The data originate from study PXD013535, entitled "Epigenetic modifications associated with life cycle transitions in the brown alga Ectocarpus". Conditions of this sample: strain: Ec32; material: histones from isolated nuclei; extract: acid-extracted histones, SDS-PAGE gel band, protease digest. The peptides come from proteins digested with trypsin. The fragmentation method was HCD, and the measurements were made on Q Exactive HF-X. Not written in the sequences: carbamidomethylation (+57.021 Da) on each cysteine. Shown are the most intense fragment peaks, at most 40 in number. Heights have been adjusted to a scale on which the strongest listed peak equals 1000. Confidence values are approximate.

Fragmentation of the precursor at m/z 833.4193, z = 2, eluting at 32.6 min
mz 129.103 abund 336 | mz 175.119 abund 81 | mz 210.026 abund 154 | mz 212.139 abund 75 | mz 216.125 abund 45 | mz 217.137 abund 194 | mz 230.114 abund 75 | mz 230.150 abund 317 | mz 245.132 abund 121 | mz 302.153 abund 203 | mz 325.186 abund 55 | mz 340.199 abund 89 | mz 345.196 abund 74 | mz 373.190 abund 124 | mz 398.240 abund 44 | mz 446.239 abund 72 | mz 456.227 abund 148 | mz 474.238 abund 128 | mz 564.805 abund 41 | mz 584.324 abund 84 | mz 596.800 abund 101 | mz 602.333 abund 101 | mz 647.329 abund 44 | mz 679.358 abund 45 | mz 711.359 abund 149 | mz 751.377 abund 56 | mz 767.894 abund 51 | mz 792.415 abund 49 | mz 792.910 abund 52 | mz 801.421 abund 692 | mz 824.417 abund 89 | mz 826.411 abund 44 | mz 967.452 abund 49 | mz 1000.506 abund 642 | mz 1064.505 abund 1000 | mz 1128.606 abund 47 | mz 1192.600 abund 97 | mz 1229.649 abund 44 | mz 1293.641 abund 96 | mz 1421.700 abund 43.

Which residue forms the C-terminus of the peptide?
The residue is arginine (R).

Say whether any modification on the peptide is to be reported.
Yes, namely oxidation on M12.

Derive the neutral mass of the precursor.
1664.824 Da, which is the difference m/z − 1.00728 multiplied by 2.

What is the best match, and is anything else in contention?
MLGATKPSESAM[+15.9949]GTIR (99%)

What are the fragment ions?
175.119 y1, 212.139 TK-18 internal, 217.137 a2, 230.114 GAT internal, 230.150 TK internal, 245.132 b2, 302.153 b3, 345.196 a4, 373.190 b4, 398.240 ATKP internal, 456.227 b5-18, 474.238 b5, 564.805 y11-64^2, 584.324 b6-18, 596.800 y11^2, 602.333 b6, 647.329 y12^2, 679.358 y14-64^2, 711.359 y14^2, 751.377 y7, 767.894 y15^2, 801.421 precursor-64^2, 824.417 precursor-18^2, 967.452 y9, 1000.506 y10-64, 1064.505 y10, 1128.606 y11-64, 1192.600 y11, 1229.649 y12-64, 1293.641 y12, 1421.700 y14

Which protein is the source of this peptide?
nucleoside-diphosphate kinase (Esi_0039_0135, D7G016), residues 81 to 96.